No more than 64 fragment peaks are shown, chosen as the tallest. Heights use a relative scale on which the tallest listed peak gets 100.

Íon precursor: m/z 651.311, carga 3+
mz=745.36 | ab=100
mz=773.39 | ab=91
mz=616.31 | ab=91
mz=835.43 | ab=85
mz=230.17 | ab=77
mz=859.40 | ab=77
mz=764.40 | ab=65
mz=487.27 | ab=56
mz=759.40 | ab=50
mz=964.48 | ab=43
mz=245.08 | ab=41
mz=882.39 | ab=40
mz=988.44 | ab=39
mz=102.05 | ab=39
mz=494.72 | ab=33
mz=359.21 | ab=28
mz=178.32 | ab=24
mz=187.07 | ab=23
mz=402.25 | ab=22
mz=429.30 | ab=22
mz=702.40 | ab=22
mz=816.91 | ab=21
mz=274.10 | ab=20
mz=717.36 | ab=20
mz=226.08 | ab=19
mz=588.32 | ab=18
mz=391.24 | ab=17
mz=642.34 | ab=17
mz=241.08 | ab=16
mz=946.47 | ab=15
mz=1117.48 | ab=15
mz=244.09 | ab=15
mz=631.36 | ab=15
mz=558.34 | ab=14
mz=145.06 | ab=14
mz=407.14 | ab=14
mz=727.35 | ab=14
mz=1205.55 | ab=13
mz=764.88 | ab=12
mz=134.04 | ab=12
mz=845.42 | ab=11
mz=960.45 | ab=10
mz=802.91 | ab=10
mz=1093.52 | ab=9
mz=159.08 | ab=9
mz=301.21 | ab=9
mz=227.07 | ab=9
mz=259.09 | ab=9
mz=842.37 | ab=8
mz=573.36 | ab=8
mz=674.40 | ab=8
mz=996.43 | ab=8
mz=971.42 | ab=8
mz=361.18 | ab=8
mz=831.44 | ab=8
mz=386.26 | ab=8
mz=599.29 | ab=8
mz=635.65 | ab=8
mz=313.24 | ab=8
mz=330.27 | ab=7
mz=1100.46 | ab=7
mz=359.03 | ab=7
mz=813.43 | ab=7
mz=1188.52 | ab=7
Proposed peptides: {"[+229.1629]-EQEENEEAK[+229.1629]SGED": "99%"}
Elemental formula: C73[13C]8H128N18[15N]2O35 | Matched intensity: 78% | Backbone bonds with an ion: 12 of 12 | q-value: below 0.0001 | Neutral mass: 1950.911 Da
Explained peaks:
ion	m/z
y1	134.04
y4	407.14
y5	764.40
y6	835.43
y7	964.48
y8	1093.52
b1	359.21
b2	487.27
b3	616.31
b4	745.36
b5	859.40
b6	988.44
b7	1117.48
b8	1188.52
b9++	773.39
b10++	816.91
b11++	845.42
y2-H2O	245.08
y7-H2O	946.47
b3-NH3	599.29
b4-H2O	727.35
b5-NH3	842.37
b6-NH3	971.42
b7-NH3	1100.46
b9-NH3++	764.88
a3	588.32
a4	717.36
a6	960.45
internal SG	145.06
internal GE-CO	159.08
internal GE	187.07
internal EN-H2O	226.08
internal EE-H2O	241.08
internal EN	244.09
internal EE	259.09
internal SGE	274.10
internal AK[+229.1629]	429.30
internal EAK[+229.1629]	558.34
internal AK[+229.1629]SG	573.36
internal K[+229.1629]SGE	631.36
E immonium	102.05
tag ion	230.17

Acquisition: Sampled organism(s): Mus musculus. Experimental condition: strain: C57BL/6J; material: quadriceps muscle; extract: TiO2 phosphopeptide enrichment (acetyl-lysine flow-through); sex: male; mixed groups: young, aged, aged + Corylin, pooled reference. Digested with trypsin. Instrument for these spectra: Orbitrap Fusion Lumos.